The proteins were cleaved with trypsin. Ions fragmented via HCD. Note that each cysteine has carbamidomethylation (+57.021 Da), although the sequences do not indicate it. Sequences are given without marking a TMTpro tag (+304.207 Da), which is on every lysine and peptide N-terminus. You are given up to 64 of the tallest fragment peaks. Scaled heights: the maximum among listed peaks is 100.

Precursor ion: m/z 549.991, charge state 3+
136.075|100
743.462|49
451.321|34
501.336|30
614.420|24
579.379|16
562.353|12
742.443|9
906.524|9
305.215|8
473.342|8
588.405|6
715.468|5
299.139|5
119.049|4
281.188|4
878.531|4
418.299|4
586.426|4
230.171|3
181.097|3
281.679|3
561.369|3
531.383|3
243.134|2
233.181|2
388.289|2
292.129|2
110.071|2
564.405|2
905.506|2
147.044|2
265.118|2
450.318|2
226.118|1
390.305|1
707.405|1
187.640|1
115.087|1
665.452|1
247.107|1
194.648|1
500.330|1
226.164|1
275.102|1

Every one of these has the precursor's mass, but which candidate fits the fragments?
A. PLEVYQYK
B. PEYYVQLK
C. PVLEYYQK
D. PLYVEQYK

PVLEYYQK, option C. Matched b and y ions stand at 6 for A, 3 for B, 9 for C and 4 for D.

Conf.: 0.99
Annotation: Y immonium at 136.075, b4 at 743.462, y1 at 451.321, b2 at 501.336, b3 at 614.420, y2 at 579.379, y2-NH3 at 562.353, y3 at 742.443, b5 at 906.524, tag ion at 305.215, a2 at 473.342, a4 at 715.468, a5 at 878.531, a3 at 586.426, y2-NH3 2+ at 281.679, y2-H2O at 561.369, int(LE) at 243.134, int(YQ) at 292.129, y4 at 905.506, y1 2+ at 226.164